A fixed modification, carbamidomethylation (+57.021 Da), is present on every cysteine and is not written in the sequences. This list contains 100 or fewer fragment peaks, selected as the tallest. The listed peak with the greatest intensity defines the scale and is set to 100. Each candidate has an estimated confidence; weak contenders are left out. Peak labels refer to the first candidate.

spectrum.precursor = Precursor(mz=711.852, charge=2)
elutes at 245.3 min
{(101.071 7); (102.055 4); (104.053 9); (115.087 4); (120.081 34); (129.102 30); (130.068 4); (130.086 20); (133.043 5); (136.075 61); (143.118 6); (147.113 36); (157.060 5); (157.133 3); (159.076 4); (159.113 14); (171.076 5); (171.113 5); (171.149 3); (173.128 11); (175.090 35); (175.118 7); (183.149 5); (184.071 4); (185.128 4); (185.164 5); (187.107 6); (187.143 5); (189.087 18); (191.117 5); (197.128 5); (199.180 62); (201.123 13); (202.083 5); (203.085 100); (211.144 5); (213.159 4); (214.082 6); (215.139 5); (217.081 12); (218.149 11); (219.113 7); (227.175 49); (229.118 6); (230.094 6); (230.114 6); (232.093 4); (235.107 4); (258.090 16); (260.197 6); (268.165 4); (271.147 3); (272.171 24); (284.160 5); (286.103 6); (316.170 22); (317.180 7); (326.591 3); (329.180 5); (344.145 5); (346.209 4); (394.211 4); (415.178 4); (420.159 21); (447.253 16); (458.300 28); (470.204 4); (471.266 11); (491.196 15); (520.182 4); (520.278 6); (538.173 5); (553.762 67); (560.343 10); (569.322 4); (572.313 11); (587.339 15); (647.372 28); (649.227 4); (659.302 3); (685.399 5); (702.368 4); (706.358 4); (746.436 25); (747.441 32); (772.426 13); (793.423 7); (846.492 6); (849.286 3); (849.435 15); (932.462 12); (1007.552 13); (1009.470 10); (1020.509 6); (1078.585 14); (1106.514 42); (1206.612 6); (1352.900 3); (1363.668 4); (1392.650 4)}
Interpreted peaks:
* 102.055 = imm. E
* 104.053 = imm. M
* 120.081 = imm. F
* 129.102 = y1-18
* 130.086 = y1-17
* 133.043 = imm. C(cam)
* 147.113 = y1
* 175.090 = a2
* 203.085 = b2
* 260.197 = y2
* 316.170 = b3
* 458.300 = y4
* 520.182 = int PCFD
* 553.762 = y9^2+
* 569.322 = y5-18
* 587.339 = y5
* 649.227 = int PCFDE
* 702.368 = y6
* 849.435 = y7
* 1009.470 = y8
* 1106.514 = y9
Best candidate: MALPCFDEPTLK selected as M+1, probability 90%
Theoretical neutral mass: 1420.6731 Da
Intensity explained: 39%
Cleavages seen: 9 of 11
Measured neutral mass: 1421.689 Da (M+1 peak)
Order not shown by the fragments: M1-A2, P9-T10
Likely interfering peptide: LIVEDAVNDDNSVVSLTQAK, charge 3, m/z 710.70; its peaks: y2 218.149, b2 227.175, y3 346.209, y4 447.253, y5 560.343, y6 647.372, y7 746.436

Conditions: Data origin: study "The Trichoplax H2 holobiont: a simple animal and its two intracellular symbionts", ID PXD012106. The analysed material came from Trichoplax sp. H2. The digestion used trypsin. Recorded with HCD fragmentation (instrument: Q Exactive).